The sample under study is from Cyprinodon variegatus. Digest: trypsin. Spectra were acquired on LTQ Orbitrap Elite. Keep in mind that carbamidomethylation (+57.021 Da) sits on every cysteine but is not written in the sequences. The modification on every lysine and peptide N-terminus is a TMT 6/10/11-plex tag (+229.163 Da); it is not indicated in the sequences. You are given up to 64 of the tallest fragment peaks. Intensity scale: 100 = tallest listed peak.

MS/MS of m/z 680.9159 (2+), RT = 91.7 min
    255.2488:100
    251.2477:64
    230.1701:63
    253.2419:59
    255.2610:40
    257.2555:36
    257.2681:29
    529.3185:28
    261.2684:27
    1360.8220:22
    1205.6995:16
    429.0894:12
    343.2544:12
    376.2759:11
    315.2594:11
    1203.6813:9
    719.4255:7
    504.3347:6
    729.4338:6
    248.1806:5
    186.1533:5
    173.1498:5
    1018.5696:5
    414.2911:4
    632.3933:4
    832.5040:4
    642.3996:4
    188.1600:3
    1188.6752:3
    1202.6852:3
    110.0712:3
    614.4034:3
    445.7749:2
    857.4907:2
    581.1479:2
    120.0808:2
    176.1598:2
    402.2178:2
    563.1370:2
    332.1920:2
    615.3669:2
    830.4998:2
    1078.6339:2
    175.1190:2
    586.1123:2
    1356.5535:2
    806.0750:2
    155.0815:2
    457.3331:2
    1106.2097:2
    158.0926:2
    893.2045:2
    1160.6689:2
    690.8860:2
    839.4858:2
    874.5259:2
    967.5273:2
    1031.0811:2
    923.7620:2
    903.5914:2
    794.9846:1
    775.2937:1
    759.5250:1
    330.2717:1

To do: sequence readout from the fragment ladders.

The neutral mass calculated from the precursor m/z 680.9159 and charge 2+ is 1359.817 Da.

The y series goes from the C-terminus, and its starting value is water plus a proton (19.018):
y1 376.2759: +357.2581 = K(+229.16)
y2 504.3347: +128.0588 = Q
y3 632.3933: +128.0586 = Q
y4 719.4255: +87.0322 = S
y5 832.5040: +113.0785 = L/I
y? 1018.5696: +186.0656 = a gap (could be W, or A + D, or E + G, in either order)
From the end of the y ladder to the whole peptide (MH+): 342.25 = L/I with the terminal +229.16

From a start of one proton (1.007), the b ions read from the N-terminal end:
b1 343.2544: +342.2471 = L/I with the terminal +229.16
b2 414.2911: +71.0367 = A
b3 529.3185: +115.0274 = D
b4 642.3996: +113.0811 = L/I
b5 729.4338: +87.0342 = S
b6 857.4907: +128.0569 = Q
The last b ion falls 485.32 short of MH+ minus water, which corresponds to a gap (could be K(+229.16) + Q, in either order)

With a calculated mass of 1359.813 Da, LADLSQQK is the matched peptide. Telling L from I takes more than these masses.

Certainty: 0.99
Peak labels:
230.1701  whole tag
529.3185  b3
1360.8220  p
343.2544  b1
376.2759  y1
315.2594  a1
719.4255  y4
504.3347  y2
729.4338  b5
1018.5696  y7
414.2911  b2
632.3933  y3
832.5040  y5
642.3996  b4
614.4034  a4
857.4907  b6
615.3669  y3-NH3
839.4858  b6-H2O